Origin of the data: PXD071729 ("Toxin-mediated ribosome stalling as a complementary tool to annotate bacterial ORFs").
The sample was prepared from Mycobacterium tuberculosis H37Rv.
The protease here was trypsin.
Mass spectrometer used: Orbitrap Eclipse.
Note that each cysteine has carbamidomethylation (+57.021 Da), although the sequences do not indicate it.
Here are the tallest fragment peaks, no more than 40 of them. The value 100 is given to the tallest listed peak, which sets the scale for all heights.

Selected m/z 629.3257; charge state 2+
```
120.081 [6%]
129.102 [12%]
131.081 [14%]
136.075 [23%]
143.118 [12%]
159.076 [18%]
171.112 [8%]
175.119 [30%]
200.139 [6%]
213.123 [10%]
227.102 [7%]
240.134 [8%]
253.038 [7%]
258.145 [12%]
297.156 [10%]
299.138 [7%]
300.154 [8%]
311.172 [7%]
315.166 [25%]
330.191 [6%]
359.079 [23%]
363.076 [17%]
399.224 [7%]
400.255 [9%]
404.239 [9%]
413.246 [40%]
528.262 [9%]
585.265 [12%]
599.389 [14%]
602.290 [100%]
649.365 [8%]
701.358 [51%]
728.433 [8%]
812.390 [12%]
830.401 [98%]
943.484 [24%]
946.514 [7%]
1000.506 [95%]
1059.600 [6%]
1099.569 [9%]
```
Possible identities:
1. SAVGIEVPNTDR	high
Formula: C52H88N16O20
Precursor error: +0.6 ppm
Bond coverage: 7 of 11
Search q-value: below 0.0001
Organism: Mycobacterium tuberculosis
Order taken from the database: S1-A2, P8-D11
Fragment ions:
- 131.08: a2
- 143.12: int. AV-CO
- 159.08: b2
- 171.11: int. AV
- 175.12: y1
- 240.13: b3-H2O
- 258.15: b3
- 297.16: b4-H2O
- 300.15: int. GIE
- 311.17: int. VPN
- 315.17: b4
- 399.22: int. VGIE
- 585.27: y5-NH3
- 602.29: y5
- 701.36: y6
- 812.39: y7-H2O
- 830.40: y7
- 943.48: y8
- 1000.51: y9
- 1099.57: y10